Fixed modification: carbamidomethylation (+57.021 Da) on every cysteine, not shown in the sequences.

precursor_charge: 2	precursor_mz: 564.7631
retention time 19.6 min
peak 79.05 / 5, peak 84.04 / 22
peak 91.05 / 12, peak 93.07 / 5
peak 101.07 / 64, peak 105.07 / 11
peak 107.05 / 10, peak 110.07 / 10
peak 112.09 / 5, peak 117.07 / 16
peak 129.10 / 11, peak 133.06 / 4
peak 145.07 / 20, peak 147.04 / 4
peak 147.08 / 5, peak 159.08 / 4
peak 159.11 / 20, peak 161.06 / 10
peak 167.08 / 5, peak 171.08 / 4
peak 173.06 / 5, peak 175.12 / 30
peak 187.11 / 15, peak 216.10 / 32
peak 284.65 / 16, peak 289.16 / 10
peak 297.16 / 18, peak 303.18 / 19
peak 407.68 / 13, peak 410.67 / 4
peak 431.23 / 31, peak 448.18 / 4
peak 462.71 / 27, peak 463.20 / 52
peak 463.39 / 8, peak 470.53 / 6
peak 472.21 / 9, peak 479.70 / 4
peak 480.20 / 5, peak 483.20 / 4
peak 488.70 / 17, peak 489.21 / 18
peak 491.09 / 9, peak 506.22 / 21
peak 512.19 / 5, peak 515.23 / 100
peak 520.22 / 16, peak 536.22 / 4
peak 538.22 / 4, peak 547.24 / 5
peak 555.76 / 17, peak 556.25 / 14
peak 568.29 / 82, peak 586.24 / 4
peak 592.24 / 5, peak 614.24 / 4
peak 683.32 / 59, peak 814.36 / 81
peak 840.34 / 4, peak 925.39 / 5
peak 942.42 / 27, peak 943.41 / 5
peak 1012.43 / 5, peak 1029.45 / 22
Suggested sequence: VSQMDHQQR
Confidence: near certain
Elemental formula: C44H73N17O16S; Calculated monoisotopic mass: 1127.5142 Da; Precursor error: -2.3 ppm; Species: Mus musculus; Neutral mass: 1127.512 Da
Peak labels: 84.04: imm(Q-NH3), 101.07: imm(Q), 110.07: imm(H), 112.09: imm(R-NH3), 159.11: a2, 175.12: y1, 187.11: b2, 216.10: internal-SQ, 284.65: y4^2, 297.16: b3-H2O, 303.18: y2, 407.68: y6^2, 431.23: y3, 462.71: y7-H2O^2, 463.20: y7-NH3^2, 506.22: y8-H2O^2, 512.19: internal-QMDH, 515.23: y8^2, 555.76: precursor-H2O^2, 556.25: precursor-NH3^2, 568.29: y4, 683.32: y5, 814.36: y6, 925.39: y7-NH3, 942.42: y7, 1012.43: y8-NH3, 1029.45: y8

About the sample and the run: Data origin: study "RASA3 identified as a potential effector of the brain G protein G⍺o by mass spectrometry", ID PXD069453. Species: Mus musculus. Sample conditions: material: whole brain lysate immunoprecipitate; treatment: anti-Gαo IP, GDP; dose: 100 µM nucleotide; extract: gel plug in-gel tryptic digest. The digesting enzyme was trypsin. These spectra were measured on Q Exactive Plus.